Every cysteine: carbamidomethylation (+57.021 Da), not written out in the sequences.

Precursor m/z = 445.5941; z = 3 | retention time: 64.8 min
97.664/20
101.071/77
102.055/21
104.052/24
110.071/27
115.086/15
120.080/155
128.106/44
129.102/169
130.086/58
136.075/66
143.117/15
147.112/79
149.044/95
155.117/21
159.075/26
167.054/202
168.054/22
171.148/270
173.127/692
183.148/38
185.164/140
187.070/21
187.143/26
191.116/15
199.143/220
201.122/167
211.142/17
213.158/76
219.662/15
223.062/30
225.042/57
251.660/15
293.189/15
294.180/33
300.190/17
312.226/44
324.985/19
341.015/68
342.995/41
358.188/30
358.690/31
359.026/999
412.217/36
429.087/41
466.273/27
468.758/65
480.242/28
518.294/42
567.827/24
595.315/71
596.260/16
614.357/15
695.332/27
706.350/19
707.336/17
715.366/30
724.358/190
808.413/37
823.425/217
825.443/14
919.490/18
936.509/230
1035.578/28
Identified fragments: immonium E = 102.055, y1-H2O = 129.102, y1-NH3 = 130.086, immonium Y = 136.075, y1 = 147.112, a2 = 173.127, b2 = 201.122, b3 = 300.190, VVL internal = 312.226, y6 2+ = 412.217, y3 = 466.273, y7 2+ = 468.758, y8 2+ = 518.294, y9 2+ = 567.827, y4 = 595.315, y5-H2O = 706.350, y5-NH3 = 707.336, y5 = 724.358, y6 = 823.425, y7-NH3 = 919.490, y7 = 936.509, y8 = 1035.578
Peptide: TVVVLVEERYK, 99%
Modified residues: none
Elemental formula: C61H103N15O18
Monoisotopic mass: 1333.7606 Da
Mass error: -0.1 ppm
Explained intensity: 42%
Backbone bonds with an ion: 8 of 10

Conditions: Experimental condition: organism: Homo sapiens; material: dental calculus (archaeological). The digesting enzyme was trypsin. Acquired on Q Exactive Plus with HCD.